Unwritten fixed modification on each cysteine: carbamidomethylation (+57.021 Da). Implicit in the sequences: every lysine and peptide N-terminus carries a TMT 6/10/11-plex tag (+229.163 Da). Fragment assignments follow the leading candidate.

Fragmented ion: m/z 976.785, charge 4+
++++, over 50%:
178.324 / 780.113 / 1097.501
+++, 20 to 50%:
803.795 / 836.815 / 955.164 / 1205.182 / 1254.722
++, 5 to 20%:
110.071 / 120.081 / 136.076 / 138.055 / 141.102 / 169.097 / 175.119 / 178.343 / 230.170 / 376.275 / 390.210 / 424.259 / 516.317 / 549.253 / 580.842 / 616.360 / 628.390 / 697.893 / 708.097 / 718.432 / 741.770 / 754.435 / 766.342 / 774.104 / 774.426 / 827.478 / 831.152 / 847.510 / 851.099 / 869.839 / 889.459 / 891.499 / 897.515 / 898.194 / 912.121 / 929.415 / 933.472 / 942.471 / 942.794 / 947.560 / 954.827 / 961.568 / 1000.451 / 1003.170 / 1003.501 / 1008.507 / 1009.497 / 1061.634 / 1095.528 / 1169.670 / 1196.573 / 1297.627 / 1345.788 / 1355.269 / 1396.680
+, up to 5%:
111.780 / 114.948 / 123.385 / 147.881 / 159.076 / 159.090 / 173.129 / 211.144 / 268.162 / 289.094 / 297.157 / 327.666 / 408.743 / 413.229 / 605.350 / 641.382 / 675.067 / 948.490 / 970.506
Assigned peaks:
175.119 y1 +R
390.210 y3 +SQ
766.342 y6 +FND
929.415 y7 +Y
1000.451 y8 +A
1097.501 y9 +P
549.253 y9 2+
1196.573 y10 +V
1297.627 y11 +T
1396.680 y12 +V
847.510 b3 +MKE
424.259 b3 2+
516.317 b5 2+ +IA
580.842 b6 2+ +E
616.360 b7 2+ +A
697.893 b8 2+ +Y
754.435 b9 2+ +L
961.568 b11 2+ +GK
641.382 b11 3+
675.067 b12 3+ +T
1061.634 b13 2+ +V
708.097 b13 3+
741.770 b14 3+ +T
1169.670 b15 2+ +N[+0.9840]
780.113 b15 3+
1205.182 b16 2+ +A
803.795 b16 3+
1254.722 b17 2+ +V
836.815 b17 3+
869.839 b18 3+ +V
774.426 b10-NH3 2+
1345.788 b19-H2O 2+
141.102 internal PA-CO
169.097 internal PA
120.081 immonium F
136.076 immonium Y
230.170 whole tag
Match: MKEIAEAYLGKTVTN[+0.9840]AVVTVPAYFNDSQR
Reliability: probable, 95%
Also possible: n/a
Formula: C167[13C]12H286N39[15N]3O52S; Theoretical neutral mass: 3903.1061 Da; Explained intensity: 60%; Bonds covered: 21 of 28; Protein: Heat shock cognate 71 kDa protein (HSPA8, P11142); Position in protein: 127-155; Precursor neutral mass: 3903.111 Da

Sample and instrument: Origin (species): Homo sapiens. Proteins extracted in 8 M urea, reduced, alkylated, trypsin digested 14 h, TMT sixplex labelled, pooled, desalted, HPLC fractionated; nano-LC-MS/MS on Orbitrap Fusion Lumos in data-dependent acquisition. Sample conditions: material: cultured cells. Digest: trypsin. Instrument = Orbitrap Fusion Lumos; fragmentation = HCD.